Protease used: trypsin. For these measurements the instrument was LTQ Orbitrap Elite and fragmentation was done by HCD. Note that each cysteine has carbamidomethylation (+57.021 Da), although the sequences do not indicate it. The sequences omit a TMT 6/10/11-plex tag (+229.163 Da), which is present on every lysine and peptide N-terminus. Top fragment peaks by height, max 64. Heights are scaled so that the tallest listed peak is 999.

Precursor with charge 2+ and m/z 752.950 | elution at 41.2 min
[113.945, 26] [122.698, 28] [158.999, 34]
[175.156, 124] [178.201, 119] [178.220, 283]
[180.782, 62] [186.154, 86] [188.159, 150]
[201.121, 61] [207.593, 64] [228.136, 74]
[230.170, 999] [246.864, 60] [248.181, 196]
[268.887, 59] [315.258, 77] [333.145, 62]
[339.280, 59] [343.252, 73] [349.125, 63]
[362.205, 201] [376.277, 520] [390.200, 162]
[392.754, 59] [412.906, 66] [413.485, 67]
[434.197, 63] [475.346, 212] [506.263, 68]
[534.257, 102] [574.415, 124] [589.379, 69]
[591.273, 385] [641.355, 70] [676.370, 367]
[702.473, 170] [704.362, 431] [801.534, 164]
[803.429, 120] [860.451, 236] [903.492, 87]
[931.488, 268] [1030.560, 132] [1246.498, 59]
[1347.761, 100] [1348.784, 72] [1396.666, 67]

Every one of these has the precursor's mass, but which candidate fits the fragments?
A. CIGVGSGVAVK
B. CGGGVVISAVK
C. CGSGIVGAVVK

Best fit: C
A count of matched b and y ions gives 7 for A, 4 for B and 13 for C.

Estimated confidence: 99%
Peak labels: {"228.14": "internal-VGA", "230.17": "intact tag", "362.21": "a1+", "376.28": "y1+", "390.20": "b1+", "475.35": "y2+", "506.26": "a3+", "534.26": "b3+", "574.42": "y3+", "591.27": "b4+", "676.37": "a5+", "702.47": "y5+", "704.36": "b5+", "801.53": "y6+", "803.43": "b6+", "860.45": "b7+", "903.49": "a8+", "931.49": "b8+", "1030.56": "b9+"}